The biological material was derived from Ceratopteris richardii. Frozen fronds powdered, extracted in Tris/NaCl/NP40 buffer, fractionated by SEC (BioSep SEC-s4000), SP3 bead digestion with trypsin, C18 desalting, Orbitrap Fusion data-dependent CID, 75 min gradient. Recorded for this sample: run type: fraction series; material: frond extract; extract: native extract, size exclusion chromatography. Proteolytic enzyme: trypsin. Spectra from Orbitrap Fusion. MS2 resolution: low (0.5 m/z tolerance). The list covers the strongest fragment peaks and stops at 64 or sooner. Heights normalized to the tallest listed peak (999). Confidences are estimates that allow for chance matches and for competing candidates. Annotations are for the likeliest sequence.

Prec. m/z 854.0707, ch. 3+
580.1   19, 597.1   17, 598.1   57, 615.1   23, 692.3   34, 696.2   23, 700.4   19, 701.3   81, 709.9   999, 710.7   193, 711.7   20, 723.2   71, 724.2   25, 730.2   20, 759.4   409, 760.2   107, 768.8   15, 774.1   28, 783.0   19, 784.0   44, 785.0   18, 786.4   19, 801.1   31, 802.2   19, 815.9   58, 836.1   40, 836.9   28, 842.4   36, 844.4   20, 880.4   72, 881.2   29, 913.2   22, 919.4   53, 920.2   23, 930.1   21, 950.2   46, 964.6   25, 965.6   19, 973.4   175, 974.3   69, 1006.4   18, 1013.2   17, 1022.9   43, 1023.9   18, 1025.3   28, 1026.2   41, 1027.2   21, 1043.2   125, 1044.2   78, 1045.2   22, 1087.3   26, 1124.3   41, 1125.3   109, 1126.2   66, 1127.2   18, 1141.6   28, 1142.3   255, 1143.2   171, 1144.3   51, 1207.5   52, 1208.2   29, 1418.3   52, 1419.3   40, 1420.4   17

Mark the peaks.
723.2  y6
836.1  y7
950.2  y8
1418.3  y13
709.9  y13 2+
759.4  y14 2+
815.9  y15 2+
880.4  y16 2+
973.4  y17 2+
1022.9  y18 2+
615.1  b7
801.1  b8
930.1  b9
1043.2  b10
1142.3  b11
919.4  b18 2+
1207.5  b23 2+
598.1  b7-NH3
913.2  b9-NH3
1025.3  b10-H2O
1026.2  b10-NH3
1124.3  b11-H2O
1125.3  b11-NH3
701.3  y13-NH3 2+ or y13-H2O 2+
724.2  y6 M+1
802.2  b8 M+1
1027.2  b10-NH3 M+1
1044.2  b10 M+1
1126.2  b11-NH3 M+1
1143.2  b11 M+1
1419.3  y13 M+1

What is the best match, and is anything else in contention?
ANSDGAVWEIVPAGNENIDM[Oxidation]TNVK 99%

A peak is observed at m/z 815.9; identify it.
m/z 815.9 corresponds to y15 2+, i.e. the last 15 residues (IVPAGNENIDMTNVK), charge 2+.

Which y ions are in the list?
y6, y7, y8, y13, y14, y15, y16, y17 and y18.